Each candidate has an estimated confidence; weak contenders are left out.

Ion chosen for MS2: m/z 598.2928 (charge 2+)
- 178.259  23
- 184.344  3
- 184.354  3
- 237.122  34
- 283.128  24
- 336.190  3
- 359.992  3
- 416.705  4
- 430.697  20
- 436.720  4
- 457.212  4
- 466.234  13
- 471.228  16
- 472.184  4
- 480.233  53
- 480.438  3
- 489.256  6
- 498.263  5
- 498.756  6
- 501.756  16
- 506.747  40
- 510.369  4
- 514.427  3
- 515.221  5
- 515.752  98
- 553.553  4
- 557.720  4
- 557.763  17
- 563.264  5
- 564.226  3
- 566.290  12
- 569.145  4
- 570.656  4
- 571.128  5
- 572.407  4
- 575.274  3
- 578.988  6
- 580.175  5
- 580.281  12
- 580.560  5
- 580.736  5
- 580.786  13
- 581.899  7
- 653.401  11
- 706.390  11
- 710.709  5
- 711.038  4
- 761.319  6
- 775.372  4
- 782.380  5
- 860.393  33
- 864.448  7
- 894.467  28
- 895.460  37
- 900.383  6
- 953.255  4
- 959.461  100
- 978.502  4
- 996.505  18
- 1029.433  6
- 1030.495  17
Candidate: SPM[Oxidation]SADRVVAF
Match probability: 99%
PTMs: oxidation on M3
Calculated mass: 1194.5703 Da
Precursor mass error: +0.6 ppm
Bonds covered: 6 of 10
Order not fixed by the main ion series: S1-M3, S4-A5, D6-R7
Marked peaks:
237.12  y2 +AF
336.19  y3 +V
706.39  y6 +DRV
864.45  y8 +SA
761.32  b7
860.39  b8 +V
430.70  b8²⁺
959.46  b9 +V
480.23  b9²⁺
1030.50  b10 +A
515.75  b10²⁺
472.18  b5-H2O
895.46  b9-CH4SO
471.23  b9-H2O²⁺
506.75  b10-H2O²⁺
566.29  precursor-CH4SO²⁺

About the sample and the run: The sample was obtained from Homo sapiens. Conditions of this sample: material: brain tumor tissue; clinical group: medulloblastoma; extract: HLA class I immunoprecipitation (W6/32). A protease was not used on the sample before the peptides were measured. Recorded with CID fragmentation (instrument: Orbitrap Fusion Lumos).